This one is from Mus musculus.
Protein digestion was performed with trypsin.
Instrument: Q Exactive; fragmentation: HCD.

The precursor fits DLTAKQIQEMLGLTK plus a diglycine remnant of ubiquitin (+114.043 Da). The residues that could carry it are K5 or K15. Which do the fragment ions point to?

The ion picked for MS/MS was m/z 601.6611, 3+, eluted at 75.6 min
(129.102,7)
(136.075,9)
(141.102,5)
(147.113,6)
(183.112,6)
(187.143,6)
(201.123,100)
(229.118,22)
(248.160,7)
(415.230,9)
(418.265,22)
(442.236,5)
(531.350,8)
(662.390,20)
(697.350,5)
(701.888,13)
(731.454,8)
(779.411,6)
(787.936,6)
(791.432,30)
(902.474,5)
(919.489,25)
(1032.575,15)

DLTAK(+114.04)QIQEMLGLTK, with K5 as the site. Ion evidence (y4 at 418.265, y7 at 791.432 and y8 at 919.489) fits K5, not K15.

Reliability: very high
Identified fragments:
| m/z | ion |
|---|---|
| 147.113 | y1 |
| 248.160 | y2 |
| 418.265 | y4 |
| 531.350 | y5 |
| 662.390 | y6 |
| 791.432 | y7 |
| 919.489 | y8 |
| 1032.575 | y9 |
| 701.888 | y11^2 |
| 787.936 | y13^2 |
| 229.118 | b2 |
| 129.102 | y1-H2O |
| 779.411 | y13-NH3^2 |
| 201.123 | a2 |
| 415.230 | int TAK(+114.04) |